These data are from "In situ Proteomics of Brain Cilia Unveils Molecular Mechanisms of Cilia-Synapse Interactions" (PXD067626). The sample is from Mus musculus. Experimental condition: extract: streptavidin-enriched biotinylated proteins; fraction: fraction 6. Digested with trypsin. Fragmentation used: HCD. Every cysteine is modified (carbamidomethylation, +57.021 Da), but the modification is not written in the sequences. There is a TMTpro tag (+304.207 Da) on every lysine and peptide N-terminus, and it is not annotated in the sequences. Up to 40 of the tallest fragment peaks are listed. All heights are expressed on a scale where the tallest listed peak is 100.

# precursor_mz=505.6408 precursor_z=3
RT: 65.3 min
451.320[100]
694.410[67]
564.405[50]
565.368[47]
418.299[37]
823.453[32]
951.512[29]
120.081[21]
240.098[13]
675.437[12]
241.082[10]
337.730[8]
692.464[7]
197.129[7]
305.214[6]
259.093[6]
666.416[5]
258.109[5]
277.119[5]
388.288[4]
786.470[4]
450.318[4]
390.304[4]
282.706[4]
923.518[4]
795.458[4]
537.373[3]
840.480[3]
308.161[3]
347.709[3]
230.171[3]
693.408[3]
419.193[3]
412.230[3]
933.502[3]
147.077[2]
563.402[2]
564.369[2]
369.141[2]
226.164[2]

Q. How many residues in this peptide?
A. 7 residues.

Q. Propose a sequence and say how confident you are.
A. LFEEQLK
Probability correct: 99%

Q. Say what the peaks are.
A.
120.081,Imm-F
226.164,y(1)++
240.098,int(EQ-H2O)
241.082,int(EE-H2O)
258.109,int(EQ)
259.093,int(EE)
277.119,int(FE)
282.706,y(2)++
305.214,intact tag
390.304,a(1)+
418.299,b(1)+
451.320,y(1)+
537.373,a(2)+
564.405,y(2)+
565.368,b(2)+
666.416,a(3)+
675.437,y(3)-NH3+
692.464,y(3)+
694.410,b(3)+
795.458,a(4)+
823.453,b(4)+
923.518,a(5)+
933.502,b(5)-H2O+
951.512,b(5)+